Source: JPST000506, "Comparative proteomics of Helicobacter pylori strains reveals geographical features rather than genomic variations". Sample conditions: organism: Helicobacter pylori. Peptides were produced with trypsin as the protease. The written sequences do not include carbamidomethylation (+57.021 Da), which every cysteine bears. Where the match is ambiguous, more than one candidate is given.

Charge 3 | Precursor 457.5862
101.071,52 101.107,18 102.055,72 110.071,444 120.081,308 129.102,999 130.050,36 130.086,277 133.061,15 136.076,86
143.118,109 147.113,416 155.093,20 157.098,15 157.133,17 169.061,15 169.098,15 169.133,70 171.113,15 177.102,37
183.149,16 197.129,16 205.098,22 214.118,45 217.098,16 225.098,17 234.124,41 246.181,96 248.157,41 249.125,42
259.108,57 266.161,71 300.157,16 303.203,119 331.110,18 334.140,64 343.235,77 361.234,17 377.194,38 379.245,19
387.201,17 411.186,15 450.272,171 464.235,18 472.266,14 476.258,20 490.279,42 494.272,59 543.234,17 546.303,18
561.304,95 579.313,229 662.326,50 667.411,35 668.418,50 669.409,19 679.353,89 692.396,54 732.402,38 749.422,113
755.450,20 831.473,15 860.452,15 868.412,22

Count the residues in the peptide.
The peptide has 12 residues.

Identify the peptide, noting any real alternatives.
HKLDQGIEFGVK (prob. 99%)

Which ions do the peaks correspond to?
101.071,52[immonium Q] 101.107,18[immonium K] 102.055,72[immonium E] 110.071,444[immonium H] 120.081,308[immonium F] 129.102,999[y1-H2O] 130.050,36[?] 130.086,277[y1-NH3] 133.061,15[?] 136.076,86[?]
143.118,109[internal-GI-CO] 147.113,416[y1] 155.093,20[?] 157.098,15[internal-GV] 157.133,17[?] 169.061,15[?] 169.098,15[?] 169.133,70[?] 171.113,15[internal-GI] 177.102,37[internal-FG-CO]
183.149,16[?] 197.129,16[?] 205.098,22[internal-FG] 214.118,45[?] 217.098,16[?] 225.098,17[?] 234.124,41[?] 246.181,96[y2] 248.157,41[?] 249.125,42[?]
259.108,57[?] 266.161,71[b2] 300.157,16[internal-GIE] 303.203,119[y3] 331.110,18[?] 334.140,64[internal-EFG] 343.235,77[?] 361.234,17[b3-H2O] 377.194,38[?] 379.245,19[b3]
387.201,17[?] 411.186,15[?] 450.272,171[y4] 464.235,18[?] 472.266,14[?] 476.258,20[b4-H2O] 490.279,42[?] 494.272,59[b4] 543.234,17[?] 546.303,18[?]
561.304,95[y5-H2O] 579.313,229[y5] 662.326,50[b6-NH3] 667.411,35[?] 668.418,50[?] 669.409,19[?] 679.353,89[b6] 692.396,54[y6] 732.402,38[?] 749.422,113[y7]
755.450,20[?] 831.473,15[?] 860.452,15[y8-NH3] 868.412,22[?]

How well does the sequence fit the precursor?
Referenced to the computed m/z of 457.5857, the error is +1.0 ppm.

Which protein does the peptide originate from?
Outer membrane protein (BB468_05175, A0AB36S3D1, Helicobacter pylori), residues 435 to 446 (not unique: other genes encoding it, 1).

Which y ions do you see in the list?
y1, y2, y3, y4, y5, y6 and y7.

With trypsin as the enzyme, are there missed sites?
Cleavage was missed after K2, for a total of 1.